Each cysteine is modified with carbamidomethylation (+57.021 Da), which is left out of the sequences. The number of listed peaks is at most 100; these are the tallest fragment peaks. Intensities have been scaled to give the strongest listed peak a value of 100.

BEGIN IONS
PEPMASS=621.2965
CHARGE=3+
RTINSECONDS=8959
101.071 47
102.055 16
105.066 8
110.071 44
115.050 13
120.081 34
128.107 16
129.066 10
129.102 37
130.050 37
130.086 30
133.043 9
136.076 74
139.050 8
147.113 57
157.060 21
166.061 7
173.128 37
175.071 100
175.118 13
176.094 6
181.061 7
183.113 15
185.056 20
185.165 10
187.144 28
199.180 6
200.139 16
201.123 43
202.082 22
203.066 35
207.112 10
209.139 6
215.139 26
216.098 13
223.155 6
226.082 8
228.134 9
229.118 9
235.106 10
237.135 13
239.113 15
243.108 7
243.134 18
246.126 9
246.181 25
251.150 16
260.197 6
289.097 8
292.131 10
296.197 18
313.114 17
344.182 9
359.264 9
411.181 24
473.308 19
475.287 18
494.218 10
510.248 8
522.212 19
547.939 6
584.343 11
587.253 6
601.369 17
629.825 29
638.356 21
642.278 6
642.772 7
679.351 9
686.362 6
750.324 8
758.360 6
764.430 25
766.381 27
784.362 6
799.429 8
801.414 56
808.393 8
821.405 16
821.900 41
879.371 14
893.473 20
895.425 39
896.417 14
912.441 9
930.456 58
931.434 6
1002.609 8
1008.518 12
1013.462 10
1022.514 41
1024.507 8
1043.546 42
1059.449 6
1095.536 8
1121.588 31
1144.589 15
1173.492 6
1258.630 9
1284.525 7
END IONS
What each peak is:
* 101.071 = imm(Q)
* 102.055 = imm(E)
* 110.071 = imm(H)
* 129.102 = y1-H2O
* 130.086 = y1-NH3
* 133.043 = imm(C(cam))
* 136.076 = imm(Y)
* 147.113 = y1
* 175.071 = a2
* 185.056 = b2-H2O
* 203.066 = b2
* 246.181 = y2
* 313.114 = b3-H2O
* 359.264 = y3
* 411.181 = int CLH
* 473.308 = y4
* 510.248 = int CLHV
* 584.343 = y5-NH3
* 601.369 = y5
* 629.825 = y10^2
* 686.362 = y11^2
* 764.430 = y6
* 766.381 = y12^2
* 821.405 = y13-H2O^2
* 821.900 = y13-NH3^2
* 893.473 = y7
* 931.434 = p^2
* 1022.514 = y8
* 1121.588 = y9
* 1258.630 = y10
Ranked matches: {"DSQCLHVEEYQNLVK": "99%"}
PTMs: only the fixed ones
Molecular formula: C79H124N22O28S
Calculated monoisotopic mass: 1860.8676 Da
Precursor error: +0.0 ppm
Backbone bonds with an ion: 13 of 14
Protein match: Polyamine-modulated factor 1-binding protein 1 (PMFBP1, Q8TBY8)
Protein positions: 316-330
Observed mass: 1860.868 Da
Residues whose order the peaks leave open: D1-S2

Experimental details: Sampled organism(s): Homo sapiens. The sample: material: ejaculated spermatozoa. Protease for the digest: trypsin. The fragmentation method was HCD.